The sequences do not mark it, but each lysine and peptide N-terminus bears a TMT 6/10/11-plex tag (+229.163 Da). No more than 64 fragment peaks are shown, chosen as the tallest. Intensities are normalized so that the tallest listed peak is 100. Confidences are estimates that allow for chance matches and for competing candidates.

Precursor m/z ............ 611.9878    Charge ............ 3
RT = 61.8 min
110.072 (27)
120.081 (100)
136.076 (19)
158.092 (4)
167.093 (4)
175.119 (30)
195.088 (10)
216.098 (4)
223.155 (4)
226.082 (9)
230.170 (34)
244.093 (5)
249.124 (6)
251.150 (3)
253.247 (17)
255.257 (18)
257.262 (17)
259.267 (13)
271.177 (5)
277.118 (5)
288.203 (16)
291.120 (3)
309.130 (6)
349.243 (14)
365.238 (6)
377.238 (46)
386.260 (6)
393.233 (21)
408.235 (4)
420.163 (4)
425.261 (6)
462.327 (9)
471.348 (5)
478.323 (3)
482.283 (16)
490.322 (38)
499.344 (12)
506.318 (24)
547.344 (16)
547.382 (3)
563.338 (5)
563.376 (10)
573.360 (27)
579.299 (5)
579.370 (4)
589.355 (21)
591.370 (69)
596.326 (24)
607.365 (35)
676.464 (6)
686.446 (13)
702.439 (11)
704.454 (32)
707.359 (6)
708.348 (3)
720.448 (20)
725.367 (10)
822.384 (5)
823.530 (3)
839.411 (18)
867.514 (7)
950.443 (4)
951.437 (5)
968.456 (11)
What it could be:
* FQTLFENENGHIR (prob. 99%)
Modifications: only the fixed ones
Elemental formula: C79[13C]4H125N22[15N]O24
Calculated mass: 1832.9372 Da
Share of listed intensity explained: 41%
Measured neutral mass: 1832.942 Da
What each peak is: y1 (175.119); y2 (288.203); y3 (425.261); y4 (482.283); y5 (596.326); y6 (725.367); y7 (839.411); y8 (968.456); b1 (377.238); y1-NH3 (158.092); y2-NH3 (271.177); y3-NH3 (408.235); y5-NH3 (579.299); y6-H2O (707.359); y6-NH3 (708.348); y7-NH3 (822.384); y8-H2O (950.443); a1 (349.243); internal-NGH (309.130); imm(H) (110.072); imm(F) (120.081); intact tag (230.170)

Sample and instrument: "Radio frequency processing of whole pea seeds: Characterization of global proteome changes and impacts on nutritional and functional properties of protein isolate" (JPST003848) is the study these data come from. Biological source: Lathyrus oleraceus subsp. oleraceus. Sample conditions: material: seed protein isolate. Cleaved with trypsin. Instrument of acquisition: Q Exactive.